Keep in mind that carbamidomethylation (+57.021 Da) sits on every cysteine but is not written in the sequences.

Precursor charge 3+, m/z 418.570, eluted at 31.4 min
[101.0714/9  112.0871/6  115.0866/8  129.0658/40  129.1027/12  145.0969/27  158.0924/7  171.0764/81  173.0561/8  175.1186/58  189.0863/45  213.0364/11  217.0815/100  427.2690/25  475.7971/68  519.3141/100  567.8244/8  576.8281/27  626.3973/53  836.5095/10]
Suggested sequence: TDSPARPGLIAR, confident, 99%
Calculated monoisotopic mass: 1252.6888 Da
Explained intensity: 72%
Bonds covered: 6 of 11
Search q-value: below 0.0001
Source protein: YihY/virulence factor BrkB family protein (PWF71_10105, A0AAJ5SEQ2)
Position in protein: 8-19
Stretches of unproven order: A5-R6, P7-A11
Assignments: 112.0871 (R-NH3 immonium), 158.0924 (y1-NH3), 175.1186 (y1), 189.0863 (a2), 217.0815 (b2), 427.2690 (y8++), 475.7971 (y9++), 519.3141 (y10++), 567.8244 (y11-H2O++), 576.8281 (y11++), 626.3973 (y6), 836.5095 (y8-NH3)

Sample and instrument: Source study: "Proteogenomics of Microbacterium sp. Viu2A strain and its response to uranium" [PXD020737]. Source species: Microbacterium sp. Enzyme: trypsin. Source instrument: Q Exactive HF.